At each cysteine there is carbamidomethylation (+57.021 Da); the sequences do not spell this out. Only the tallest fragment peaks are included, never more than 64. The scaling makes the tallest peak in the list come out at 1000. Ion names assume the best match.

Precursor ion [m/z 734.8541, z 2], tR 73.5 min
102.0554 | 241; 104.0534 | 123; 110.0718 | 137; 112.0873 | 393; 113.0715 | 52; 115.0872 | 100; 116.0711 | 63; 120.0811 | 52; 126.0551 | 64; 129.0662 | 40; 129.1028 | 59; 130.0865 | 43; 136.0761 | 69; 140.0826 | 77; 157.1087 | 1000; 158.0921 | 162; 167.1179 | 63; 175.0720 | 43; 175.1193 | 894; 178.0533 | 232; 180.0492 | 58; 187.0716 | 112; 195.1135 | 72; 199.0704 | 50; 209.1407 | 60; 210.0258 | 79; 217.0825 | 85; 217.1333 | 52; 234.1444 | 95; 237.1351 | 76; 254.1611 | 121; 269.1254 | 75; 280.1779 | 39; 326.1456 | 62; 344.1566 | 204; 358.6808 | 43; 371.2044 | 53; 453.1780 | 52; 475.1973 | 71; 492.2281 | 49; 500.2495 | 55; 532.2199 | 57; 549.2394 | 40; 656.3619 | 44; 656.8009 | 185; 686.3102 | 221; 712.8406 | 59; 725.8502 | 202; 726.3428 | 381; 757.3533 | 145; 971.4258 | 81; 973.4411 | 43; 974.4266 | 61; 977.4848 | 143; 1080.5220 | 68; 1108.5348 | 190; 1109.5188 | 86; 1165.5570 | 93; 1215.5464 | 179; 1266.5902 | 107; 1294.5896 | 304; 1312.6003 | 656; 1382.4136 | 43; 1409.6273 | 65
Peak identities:
y1	175.1193
y4	492.2281
y9	971.4258
y11	1215.5464
y12	1312.6003
y12 2+	656.8009
b2	254.1611
b9	977.4848
b10	1108.5348
b11	1165.5570
b12	1294.5896
y1-H2O	157.1087
y1-NH3	158.0921
y3-NH3	344.1566
y4-NH3	475.1973
y5-NH3	532.2199
b2-NH3	237.1351
a12	1266.5902
parent-H2O 2+	725.8502
parent-NH3 2+	726.3428
int(PP-CO)	167.1179
int(GE)	187.0716
int(PP)	195.1135
int(TYGM)	453.1780
int(PPFGT)	500.2495
immonium E	102.0554
immonium M	104.0534
immonium R-NH3	112.0873
immonium F	120.0811
immonium Y	136.0761
Assignment: RPPFGTTYGMGER [high]
Formula: C64H97N19O19S; Share of listed intensity explained: 72%; Bonds covered: 7 of 12; Protein match: Uncharacterized protein (LtaPh_1612200, A0A640KCQ4); Protein positions: 1006-1018; Protein's organism: Leishmania tarentolae

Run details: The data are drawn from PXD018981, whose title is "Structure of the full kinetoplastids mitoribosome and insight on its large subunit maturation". Species in the dataset: Leishmania tarentolae and Trypanosoma cruzi cruzi. Protease: trypsin. Data acquired on Q Exactive.